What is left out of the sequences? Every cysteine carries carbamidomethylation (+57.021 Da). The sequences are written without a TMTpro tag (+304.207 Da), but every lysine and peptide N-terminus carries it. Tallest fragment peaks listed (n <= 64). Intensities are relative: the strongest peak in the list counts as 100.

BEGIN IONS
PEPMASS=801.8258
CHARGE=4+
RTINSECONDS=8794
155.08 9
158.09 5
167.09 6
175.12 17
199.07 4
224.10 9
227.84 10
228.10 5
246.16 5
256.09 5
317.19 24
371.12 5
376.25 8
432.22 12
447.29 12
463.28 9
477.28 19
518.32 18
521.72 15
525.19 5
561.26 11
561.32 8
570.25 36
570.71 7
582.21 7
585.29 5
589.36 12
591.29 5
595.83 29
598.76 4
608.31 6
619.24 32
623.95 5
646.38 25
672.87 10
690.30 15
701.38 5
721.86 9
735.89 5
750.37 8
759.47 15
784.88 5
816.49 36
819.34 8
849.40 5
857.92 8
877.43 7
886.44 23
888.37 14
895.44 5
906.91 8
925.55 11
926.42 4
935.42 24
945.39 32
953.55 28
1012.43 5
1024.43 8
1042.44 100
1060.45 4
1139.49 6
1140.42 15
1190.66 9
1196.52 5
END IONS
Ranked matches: {"AAAAGLGHPAS(ph)PGGS(ph)EDGPPGS(ph)EEEDAAR": 0.99}
Modified residues: phosphorylation on S11, phosphorylation on S15 and phosphorylation on S22
Calculated mass: 3203.2808 Da
Error: -2.1 ppm
Intensity explained: 81%
Bond coverage: 20 of 28
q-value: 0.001
Order taken from the database: P9-A10, S11-G13, S15-G18, P20-S22
Fragment matches: internal PG = 155.08; y1-NH3 = 158.09; y1 = 175.12; y2 = 246.16; y3 = 317.19; b1 = 376.25; y4 = 432.22; b2 = 447.29; b8++ = 477.28; b3 = 518.32; y10-H3PO4++ = 521.72; y5 = 561.26; b10++ = 561.32; y11-H3PO4++ = 570.25; y10++ = 570.71; b4 = 589.36; b11-H3PO4++ = 595.83; y12-H3PO4++ = 598.76; y11++ = 619.24; b5 = 646.38; b13-H3PO4++ = 672.87; y6 = 690.30; b14-H3PO4++ = 701.38; b13++ = 721.86; b14++ = 750.37; b6 = 759.47; b15-H3PO4++ = 784.88; b7 = 816.49; y7 = 819.34; b16-H3PO4++ = 849.40; y8-H3PO4 = 888.37; b17-H3PO4++ = 906.91; a8 = 925.55; b18-H3PO4++ = 935.42; y9-H3PO4 = 945.39; b8 = 953.55; y10-H3PO4 = 1042.44; y11-H3PO4 = 1139.49; y10 = 1140.42; b11-H3PO4 = 1190.66; y12-H3PO4 = 1196.52

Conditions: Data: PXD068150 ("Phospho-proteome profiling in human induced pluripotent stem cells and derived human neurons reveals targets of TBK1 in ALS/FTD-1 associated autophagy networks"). The sample under study is from Homo sapiens. Conditions of this sample: method: TMTpro 18-plex, Orbitrap HCD MS2. Protease used: trypsin. The method of fragmentation was HCD.